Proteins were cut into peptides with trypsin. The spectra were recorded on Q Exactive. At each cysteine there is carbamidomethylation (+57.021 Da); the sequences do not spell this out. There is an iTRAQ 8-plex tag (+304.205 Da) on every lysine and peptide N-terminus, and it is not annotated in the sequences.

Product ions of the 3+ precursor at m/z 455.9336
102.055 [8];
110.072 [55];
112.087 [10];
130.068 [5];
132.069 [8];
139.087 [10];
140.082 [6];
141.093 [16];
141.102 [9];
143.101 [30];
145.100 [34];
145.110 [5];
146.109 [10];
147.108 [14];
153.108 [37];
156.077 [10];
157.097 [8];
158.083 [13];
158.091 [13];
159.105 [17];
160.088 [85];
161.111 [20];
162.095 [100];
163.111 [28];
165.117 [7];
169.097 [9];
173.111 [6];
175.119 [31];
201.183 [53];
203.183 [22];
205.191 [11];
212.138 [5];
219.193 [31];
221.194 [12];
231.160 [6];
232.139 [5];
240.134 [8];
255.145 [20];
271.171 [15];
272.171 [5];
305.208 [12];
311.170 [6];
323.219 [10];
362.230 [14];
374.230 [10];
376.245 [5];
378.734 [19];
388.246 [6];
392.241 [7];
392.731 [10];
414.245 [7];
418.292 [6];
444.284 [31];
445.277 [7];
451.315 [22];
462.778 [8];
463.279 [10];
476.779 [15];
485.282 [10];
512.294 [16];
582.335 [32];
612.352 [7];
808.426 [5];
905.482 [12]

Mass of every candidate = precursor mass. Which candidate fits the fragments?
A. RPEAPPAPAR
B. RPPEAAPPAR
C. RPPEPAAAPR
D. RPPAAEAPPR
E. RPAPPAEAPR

Answer: C (RPPEPAAAPR). Matched b and y ions per candidate: 7 for A, 7 for B, 11 for C, 5 for D and 6 for E.

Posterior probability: 0.99
Peak assignments: immonium E (102.055), immonium R-NH3 (112.087), y1-NH3 (158.091), y1 (175.119), b1++ (231.160), y2-NH3 (255.145), b2-NH3++ (271.171), y2 (272.171), b4++ (392.731), y4 (414.245), b6++ (476.779), y5 (485.282), b7++ (512.294), y6 (582.335), y8 (808.426), y9 (905.482)